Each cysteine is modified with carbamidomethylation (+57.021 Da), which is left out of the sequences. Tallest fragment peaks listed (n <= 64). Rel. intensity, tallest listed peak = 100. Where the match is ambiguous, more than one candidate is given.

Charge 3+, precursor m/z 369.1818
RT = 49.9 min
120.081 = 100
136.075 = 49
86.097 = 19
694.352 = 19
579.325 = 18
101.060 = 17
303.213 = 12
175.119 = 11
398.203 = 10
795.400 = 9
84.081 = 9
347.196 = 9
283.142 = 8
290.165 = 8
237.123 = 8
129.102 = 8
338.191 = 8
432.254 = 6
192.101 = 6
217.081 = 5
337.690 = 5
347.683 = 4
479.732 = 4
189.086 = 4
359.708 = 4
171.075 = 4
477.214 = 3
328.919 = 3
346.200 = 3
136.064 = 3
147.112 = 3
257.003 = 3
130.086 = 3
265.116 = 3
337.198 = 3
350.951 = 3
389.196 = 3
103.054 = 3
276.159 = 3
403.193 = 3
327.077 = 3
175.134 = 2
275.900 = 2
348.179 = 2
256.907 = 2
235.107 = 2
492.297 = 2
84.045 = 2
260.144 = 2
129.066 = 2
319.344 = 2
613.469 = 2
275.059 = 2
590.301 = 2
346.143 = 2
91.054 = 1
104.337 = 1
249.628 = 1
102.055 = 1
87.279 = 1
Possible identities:
1. FYTDFEKR (0.99)
Molecular formula: C52H72N12O15
Calculated monoisotopic mass: 1104.5240 Da
Precursor error: -0.4 ppm
Backbone bonds with an ion: 7 of 7
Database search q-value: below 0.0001
From protein: DNA topoisomerase 1 (topA, A0ABM5LW71)
Position in protein: 550-557
Taxon: Bacillus atrophaeus
Measured neutral mass: 1104.524 Da
Ion assignments: 175.119 y1; 303.213 y2; 432.254 y3; 579.325 y4; 290.165 y4^2; 694.352 y5; 347.683 y5^2; 795.400 y6; 398.203 y6^2; 479.732 y7^2; 389.196 y6-H2O^2; 283.142 a2; 189.086 int. TD-CO; 217.081 int. TD; 237.123 int. YT-CO; 265.116 int. YT; 84.045 imm E-H2O; 84.081 imm K-NH3; 102.055 imm E; 120.081 imm F; 136.075 imm Y

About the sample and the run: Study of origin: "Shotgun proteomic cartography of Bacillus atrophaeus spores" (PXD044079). Organism: Bacillus atrophaeus ATCC 9372. Experimental condition: strain: ATCC 9372; material: spores; extract: SDS-PAGE single band, trypsin digest. Protease used: trypsin. Spectra from Q Exactive HF.